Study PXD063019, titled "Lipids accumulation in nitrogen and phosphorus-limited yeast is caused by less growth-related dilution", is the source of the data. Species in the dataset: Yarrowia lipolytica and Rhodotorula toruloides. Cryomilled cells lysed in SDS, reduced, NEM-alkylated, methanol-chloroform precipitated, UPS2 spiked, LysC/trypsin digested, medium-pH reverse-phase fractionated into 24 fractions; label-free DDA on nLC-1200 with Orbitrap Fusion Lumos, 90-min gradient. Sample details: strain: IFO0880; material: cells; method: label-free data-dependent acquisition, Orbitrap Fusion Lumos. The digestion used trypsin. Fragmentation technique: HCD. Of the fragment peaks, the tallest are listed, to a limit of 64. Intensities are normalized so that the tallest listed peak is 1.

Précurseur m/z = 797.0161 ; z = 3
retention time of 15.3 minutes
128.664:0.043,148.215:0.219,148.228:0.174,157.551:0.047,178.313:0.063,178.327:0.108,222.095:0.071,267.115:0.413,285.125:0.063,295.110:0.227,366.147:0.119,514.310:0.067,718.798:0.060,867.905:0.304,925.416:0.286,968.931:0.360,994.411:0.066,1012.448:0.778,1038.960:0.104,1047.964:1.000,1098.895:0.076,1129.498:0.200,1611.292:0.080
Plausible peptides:
#1 MYASSDGSSSEGRPSSSSDNRPK 0.90
Formula: C93H149N31O41S | Mass error: +0.7 ppm | Share of listed intensity explained: 78% | Bond coverage: 7 of 22 | Order not shown by the fragments: G7-D19, N20-K23
What each peak is: 267.12: a2, 295.11: b2, 366.15: b3, 514.31: y4, 867.91: y17^2, 925.42: y18^2, 968.93: y19^2, 1012.45: y20^2, 1038.96: y21-18^2, 1047.96: y21^2, 1129.50: y22^2